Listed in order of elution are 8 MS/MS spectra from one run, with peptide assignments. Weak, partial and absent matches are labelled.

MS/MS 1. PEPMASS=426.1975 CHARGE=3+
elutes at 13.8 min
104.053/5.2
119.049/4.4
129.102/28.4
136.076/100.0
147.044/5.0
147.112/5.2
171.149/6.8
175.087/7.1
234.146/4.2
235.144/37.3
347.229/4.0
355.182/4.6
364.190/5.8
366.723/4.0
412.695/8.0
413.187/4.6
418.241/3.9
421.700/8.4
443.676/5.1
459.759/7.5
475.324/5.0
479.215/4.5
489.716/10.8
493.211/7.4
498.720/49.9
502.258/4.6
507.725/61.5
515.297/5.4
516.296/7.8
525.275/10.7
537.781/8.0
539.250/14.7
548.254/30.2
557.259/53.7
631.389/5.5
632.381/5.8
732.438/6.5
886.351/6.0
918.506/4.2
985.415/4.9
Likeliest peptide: YVGDDVDKISK, carrying a calcium ion in place of two protons (+37.947 Da) at an undetermined site - 0.90
Fragment matches: 136.076 [imm(Y)] | 507.725 [y9++] | 557.259 [y10++] | 498.720 [y9-H2O++] | 235.144 [a2] | 548.254 [y10-H2O++] | 129.102 [y1-H2O] | 421.700 [y7++] | 412.695 [y7-H2O++] | 364.190 [y6++] | 147.112 [y1] | 475.324 [y4] | 355.182 [y6-H2O++] | 413.187 [y7-NH3++] | 479.215 [y8++] | 234.146 [y2] | 347.229 [y3]

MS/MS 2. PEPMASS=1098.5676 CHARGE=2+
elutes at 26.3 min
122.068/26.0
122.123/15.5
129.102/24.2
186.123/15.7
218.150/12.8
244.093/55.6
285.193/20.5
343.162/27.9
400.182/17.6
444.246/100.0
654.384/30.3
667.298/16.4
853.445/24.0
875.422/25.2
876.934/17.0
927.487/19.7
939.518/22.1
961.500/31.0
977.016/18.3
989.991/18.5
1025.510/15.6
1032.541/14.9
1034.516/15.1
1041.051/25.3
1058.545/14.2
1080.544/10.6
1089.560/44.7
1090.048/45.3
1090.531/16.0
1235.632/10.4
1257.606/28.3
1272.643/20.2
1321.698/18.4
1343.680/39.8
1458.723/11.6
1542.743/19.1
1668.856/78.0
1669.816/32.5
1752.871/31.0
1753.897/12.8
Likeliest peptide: DQVGKPLDAPVDVGEPIPEAK + a sodium ion in place of a proton (+21.982 Da) (site open) - 0.90
Fragment matches: 444.246 [y4] | 1668.856 [y16] | 244.093 [b2] | 1090.048 [precursor-NH3++] | 1089.560 [precursor-H2O++] | 1343.680 [y13] | 961.500 [y9] | 1752.871 [b17] | 654.384 [y6] | 343.162 [b3] | 1041.051 [y20++] | 129.102 [y1-H2O] | 853.445 [b8] | 285.193 [VGK internal] | 1272.643 [y12] | 927.487 [y18++] | 1542.743 [b15] | 989.991 [b19++] | 977.016 [y19++] | 400.182 [b4] | 876.934 [b17++] | 186.123 [GK internal] | 1025.510 [b20++] | 1032.541 [y20-NH3++] | 218.150 [y2] | 1458.723 [y14] | 1235.632 [b12]

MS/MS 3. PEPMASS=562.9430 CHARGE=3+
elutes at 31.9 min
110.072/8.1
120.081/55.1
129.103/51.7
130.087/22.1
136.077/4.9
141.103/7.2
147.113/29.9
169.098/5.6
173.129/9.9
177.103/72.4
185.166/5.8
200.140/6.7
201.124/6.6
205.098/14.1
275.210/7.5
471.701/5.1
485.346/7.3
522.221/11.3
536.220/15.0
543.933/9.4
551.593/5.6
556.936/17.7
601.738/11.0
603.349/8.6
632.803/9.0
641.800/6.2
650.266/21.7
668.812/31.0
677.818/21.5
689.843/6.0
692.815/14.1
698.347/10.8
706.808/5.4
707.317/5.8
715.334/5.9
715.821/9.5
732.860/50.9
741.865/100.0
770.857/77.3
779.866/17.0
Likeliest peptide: GFSLEELQEMPIKK and a calcium ion in place of two protons (+37.947 Da), position not fixed by the fragments - 0.40
Fragment matches: 741.865 [y12++] | 770.857 [b13++] | 177.103 [a2] | 120.081 [imm(F)] | 129.103 [y1-H2O] | 732.860 [y12-H2O++] | 147.113 [y1] | 130.087 [y1-NH3] | 556.936 [precursor-H2O+++] | 205.098 [b2] | 698.347 [y11++] | 173.129 [SL-CO internal] | 543.933 [y13+++] | 632.803 [y10-H2O++] | 275.210 [y2] | 485.346 [y4] | 201.124 [SL internal] | 689.843 [y11-NH3++]

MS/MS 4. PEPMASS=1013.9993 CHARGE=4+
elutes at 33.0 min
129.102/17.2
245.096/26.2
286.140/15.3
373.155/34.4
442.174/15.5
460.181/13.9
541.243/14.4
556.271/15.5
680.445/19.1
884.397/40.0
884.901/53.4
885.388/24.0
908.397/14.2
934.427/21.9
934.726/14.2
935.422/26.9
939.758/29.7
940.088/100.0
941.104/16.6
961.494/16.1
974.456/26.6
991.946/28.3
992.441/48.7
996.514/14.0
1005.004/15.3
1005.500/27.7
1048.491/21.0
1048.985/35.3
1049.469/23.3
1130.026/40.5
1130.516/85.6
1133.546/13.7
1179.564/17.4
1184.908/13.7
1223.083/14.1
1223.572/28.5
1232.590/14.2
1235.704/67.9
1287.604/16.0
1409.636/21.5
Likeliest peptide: DAVAQAKPVLLEPM(ox)QSVYINTPQDYMGDGMKEINNR as its M+1 isotope - 0.40 or DAVAQAKPVLLEPM(ox)QSVYIN(deam)TPQDYMGDGMKEINNR - 0.20 or DAVAQAKPVLLEPM(ox)Q(deam)SVYINTPQDYMGDGMKEINNR - 0.10 or DAVAQAKPVLLEP(ox)MQSVYINTPQDYMGDGMKEINNR as its M+1 isotope - 0.10
Fragment matches for the first candidate: 940.088 [y24+++ M+1] | 1235.704 [b12] | 884.901 [y15++ M+1] | 992.441 [y17++ M+1] | 1130.026 [y19++] | 884.397 [y15++] | 1048.985 [y18++ M+1] | 373.155 [PM(ox)Q internal] | 939.758 [y24+++] | 991.946 [y17++] | 1409.636 [y12-H2O] | 1048.491 [y18++] | 1179.564 [y20++] | 961.494 [y8] | 556.271 [b6] | 286.140 [b3] | 1232.590 [y32+++] | 1223.083 [y21++] | 1133.546 [y10]

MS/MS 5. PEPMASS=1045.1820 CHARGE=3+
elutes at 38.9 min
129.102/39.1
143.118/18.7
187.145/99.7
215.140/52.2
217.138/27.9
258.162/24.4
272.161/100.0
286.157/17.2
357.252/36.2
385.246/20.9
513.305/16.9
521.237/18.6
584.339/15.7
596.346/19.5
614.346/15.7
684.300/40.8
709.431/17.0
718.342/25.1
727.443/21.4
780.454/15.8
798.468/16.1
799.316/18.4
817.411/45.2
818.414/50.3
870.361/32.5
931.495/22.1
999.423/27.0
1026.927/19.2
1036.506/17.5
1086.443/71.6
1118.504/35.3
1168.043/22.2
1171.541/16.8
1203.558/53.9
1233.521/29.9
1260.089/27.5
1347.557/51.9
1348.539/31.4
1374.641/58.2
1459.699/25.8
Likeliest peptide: TLGITQLAVAINKM(ox)DTVNFSEADYNEMK as its M+1 isotope - 0.99
Chemical formula: C135H218N34O47S2; Calculated monoisotopic mass: 3131.5155 Da
Fragment matches: 272.161 [b3] | 187.145 [a2] | 1086.443 [y9] | 1374.641 [y24++] | 1203.558 [y21++] | 215.140 [b2] | 1347.557 [y11] | 684.300 [y5] | 129.102 [y1-H2O] | 357.252 [a4] | 1118.504 [y19++] | 870.361 [y7] | 1233.521 [y10] | 1260.089 [y22++] | 999.423 [y8] | 1459.699 [y26++] | 1168.043 [y20++] | 727.443 [b7] | 385.246 [b4] | 596.346 [b6-H2O] | 521.237 [y4] | 799.316 [y6] | 709.431 [b7-H2O] | 798.468 [b8] | 780.454 [b8-H2O] | 614.346 [b6]

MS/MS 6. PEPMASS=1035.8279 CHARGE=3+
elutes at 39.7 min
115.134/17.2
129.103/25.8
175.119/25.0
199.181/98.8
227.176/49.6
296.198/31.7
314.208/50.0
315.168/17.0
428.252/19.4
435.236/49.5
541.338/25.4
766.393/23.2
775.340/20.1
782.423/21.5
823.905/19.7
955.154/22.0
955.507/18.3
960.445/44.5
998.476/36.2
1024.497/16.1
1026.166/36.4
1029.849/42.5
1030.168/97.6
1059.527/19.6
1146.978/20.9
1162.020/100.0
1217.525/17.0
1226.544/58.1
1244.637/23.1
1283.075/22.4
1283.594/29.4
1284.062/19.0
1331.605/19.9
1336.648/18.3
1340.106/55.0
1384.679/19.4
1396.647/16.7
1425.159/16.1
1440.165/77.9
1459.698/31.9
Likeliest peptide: IISLNIEPSEQSPISPSSENYTFVPYR plus a calcium ion in place of two protons (+37.947 Da), site not determined - 0.40
Fragment matches: 1162.020 [y20++] | 199.181 [a2] | 1030.168 [precursor-NH3+++] | 1440.165 [y25++] | 1226.544 [y21++] | 1340.106 [y23++] | 314.208 [b3] | 227.176 [b2] | 435.236 [y3] | 960.445 [y25+++] | 1459.698 [y12] | 296.198 [b3-H2O] | 541.338 [b5] | 175.119 [y1] | 1283.075 [y22++] | 782.423 [y6] | 1331.605 [b12-H2O] | 1059.527 [y8] | 428.252 [ISLN internal] | 1217.525 [y21-H2O++] | 315.168 [SLN internal] | 1396.647 [y24++]

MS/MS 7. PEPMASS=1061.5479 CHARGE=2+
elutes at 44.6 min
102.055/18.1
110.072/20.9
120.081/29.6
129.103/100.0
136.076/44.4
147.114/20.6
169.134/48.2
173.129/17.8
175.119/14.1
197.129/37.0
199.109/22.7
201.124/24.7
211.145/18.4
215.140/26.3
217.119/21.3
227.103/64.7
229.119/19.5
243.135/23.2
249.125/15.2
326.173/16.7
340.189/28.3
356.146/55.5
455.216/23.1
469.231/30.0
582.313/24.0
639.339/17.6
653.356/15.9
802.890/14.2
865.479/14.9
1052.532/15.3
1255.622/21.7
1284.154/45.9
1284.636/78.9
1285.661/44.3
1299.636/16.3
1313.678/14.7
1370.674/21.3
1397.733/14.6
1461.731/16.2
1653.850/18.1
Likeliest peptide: GIPEEILASVTGNHN(deam)GTTITP - 0.45 or GIPEEILASVTGN(deam)HNGTTITP - 0.10
Fragment matches for the first candidate: 199.109 [y2-H2O] | 217.119 [y2] | 1370.674 [y14] | 110.072 [imm(H)] | 102.055 [imm(E)] | 639.339 [b6] | 1299.636 [y13] | 1052.532 [precursor-H2O++]

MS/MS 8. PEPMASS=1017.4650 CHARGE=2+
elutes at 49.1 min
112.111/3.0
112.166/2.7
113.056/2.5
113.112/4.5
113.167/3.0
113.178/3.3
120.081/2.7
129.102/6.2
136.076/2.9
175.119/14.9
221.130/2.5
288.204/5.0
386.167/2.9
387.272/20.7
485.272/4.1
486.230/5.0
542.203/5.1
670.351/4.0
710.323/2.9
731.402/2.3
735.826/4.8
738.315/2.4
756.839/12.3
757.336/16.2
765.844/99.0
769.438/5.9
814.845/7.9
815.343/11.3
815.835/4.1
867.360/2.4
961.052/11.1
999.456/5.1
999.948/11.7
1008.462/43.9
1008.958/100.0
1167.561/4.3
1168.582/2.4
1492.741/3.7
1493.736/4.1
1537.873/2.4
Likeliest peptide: QFLDPVEMAMFNADVIR plus a calcium ion in place of two protons (+37.947 Da), site not determined - 0.40
Fragment matches: 1008.958 [precursor-NH3++] | 1008.462 [precursor-H2O++] | 387.272 [y3] | 175.119 [y1] | 815.343 [y14-NH3++ M+1] | 814.845 [y14-NH3++] | 288.204 [y2] | 1167.561 [y10] | 1493.736 [y13 M+1] | 485.272 [y4-NH3] | 670.351 [y6-NH3] | 1492.741 [y13] | 710.323 [a6] | 120.081 [imm(F)] | 867.360 [b7] | 738.315 [b6]

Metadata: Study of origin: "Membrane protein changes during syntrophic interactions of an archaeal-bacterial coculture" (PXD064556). The study's record names Nitratidesulfovibrio vulgaris str. Hildenborough and Methanococcus maripaludis S2. The sample: treatment: monoculture; material: whole cells; medium: CCMA medium, anaerobic, 37 °C; time: stationary phase. The protease used was trypsin. The fragmentation method was HCD, and the measurements were made on Orbitrap Exploris 480.